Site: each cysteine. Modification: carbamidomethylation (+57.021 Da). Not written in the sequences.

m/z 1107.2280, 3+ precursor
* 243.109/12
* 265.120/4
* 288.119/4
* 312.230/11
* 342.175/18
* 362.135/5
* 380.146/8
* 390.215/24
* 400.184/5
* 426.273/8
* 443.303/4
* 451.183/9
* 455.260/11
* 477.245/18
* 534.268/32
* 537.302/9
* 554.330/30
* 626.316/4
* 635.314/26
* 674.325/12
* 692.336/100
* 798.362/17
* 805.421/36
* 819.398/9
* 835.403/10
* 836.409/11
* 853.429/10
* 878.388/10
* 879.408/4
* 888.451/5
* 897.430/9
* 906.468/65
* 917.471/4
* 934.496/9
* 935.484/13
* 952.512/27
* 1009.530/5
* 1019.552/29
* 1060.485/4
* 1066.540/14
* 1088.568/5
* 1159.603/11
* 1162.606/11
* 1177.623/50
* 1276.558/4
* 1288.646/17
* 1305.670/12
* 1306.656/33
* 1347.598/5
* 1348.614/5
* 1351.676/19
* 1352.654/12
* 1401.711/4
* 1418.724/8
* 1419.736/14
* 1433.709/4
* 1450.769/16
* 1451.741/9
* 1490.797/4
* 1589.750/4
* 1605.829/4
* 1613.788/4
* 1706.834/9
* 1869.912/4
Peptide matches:
1) VLVNQPDSVGGIGDVYTDALQ(+0.98)ASLTLGTGSWGK, probability 95%
Theoretical neutral mass: 3318.6620 Da | Precursor mass error: +0.1 ppm | Intensity explained: 85% | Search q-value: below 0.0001 | Precursor neutral mass: 3318.662 Da | Residues the ladder does not order: V1-V3, P6-S8, I12-D14, A22-S23, W31-K33
Fragment matches: 692.34 (y7), 906.47 (y9), 1177.62 (y12), 805.42 (y8), 1306.66 (y13), 534.27 (y5), 554.33 (b5), 1019.55 (y10), 952.51 (b9), 635.31 (y6), 390.22 (y3), 1351.68 (b14), 477.25 (y4), 342.18 (internal VNQ), 1288.65 (y13-H2O), 1450.77 (b15), 1066.54 (b11), 1419.74 (y14), 935.48 (b9-NH3), 674.33 (y7-H2O), 243.11 (internal NQ), 455.26 (internal LVNQ), 1162.61 (b12-NH3), 836.41 (b8-NH3), 312.23 (b3), 1159.60 (y12-H2O), 853.43 (b8), 537.30 (b5-NH3), 1706.83 (y17), 934.50 (b9-H2O), 451.18 (internal YTDA), 426.27 (b4), 380.15 (internal YTD), 1009.53 (b10), 888.45 (y9-H2O), 362.14 (internal YTD-H2O), 1088.57 (y11-H2O), 288.12 (internal TDA), 1605.83 (y16), 1401.71 (y14-H2O), 1869.91 (y18), 1490.80 (y15), 1613.79 (b16), 265.12 (internal YT), 1433.71 (b15-NH3)

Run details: The sample material stems from Streptococcus mutans serotype C. Recorded for this sample: material: cytoplasmic membrane; medium: Terleckyj defined medium; genotype: sfp deletion. Peptides were produced with trypsin as the protease. Measured on Q Exactive HF.